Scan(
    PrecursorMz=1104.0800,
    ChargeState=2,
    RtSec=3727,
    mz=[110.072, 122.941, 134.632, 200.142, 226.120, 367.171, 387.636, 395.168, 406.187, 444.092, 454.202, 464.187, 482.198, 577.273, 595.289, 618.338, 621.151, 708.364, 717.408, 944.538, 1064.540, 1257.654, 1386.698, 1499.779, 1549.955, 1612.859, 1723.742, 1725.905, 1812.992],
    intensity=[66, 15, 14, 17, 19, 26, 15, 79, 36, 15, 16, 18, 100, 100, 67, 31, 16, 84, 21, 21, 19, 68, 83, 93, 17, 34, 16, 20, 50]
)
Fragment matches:
| m/z | ion |
|---|---|
| 406.187 | y3 +C[Carbamidomethyl]AR |
| 618.338 | y5 +LV |
| 717.408 | y6 +V |
| 944.538 | y8 +QV |
| 1257.654 | y11 +NAQ |
| 1386.698 | y12 +E |
| 1499.779 | y13 +L |
| 1612.859 | y14 +L |
| 1812.992 | y16 +SL |
| 395.168 | b4 |
| 482.198 | b5 +S |
| 595.289 | b6 +L |
| 708.364 | b7 +L |
| 1064.540 | b10 +LEN |
| 464.187 | b5-H2O |
| 577.273 | b6-H2O |
| 367.171 | a4 |
| 454.202 | a5 |
| 110.072 | H immonium |
Peptide call: [Acetyl]-ASGHSLLLENAQQVVLVC[Carbamidomethyl]AR
Confidence: confident
Elemental formula: C94H159N29O30S
Mass error: -3.3 ppm
Matched intensity: 86%
Backbone bonds with an ion: 11 of 19
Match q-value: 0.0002
Protein's organism: Homo sapiens

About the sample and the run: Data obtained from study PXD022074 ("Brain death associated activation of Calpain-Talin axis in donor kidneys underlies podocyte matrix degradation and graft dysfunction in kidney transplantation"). The analysed material came from Homo sapiens. Conditions of this sample: run type: fraction series; material: kidney cortex biopsy, pooled; fraction: gel slice 14. Protease: trypsin. Instrument: Q Exactive HF.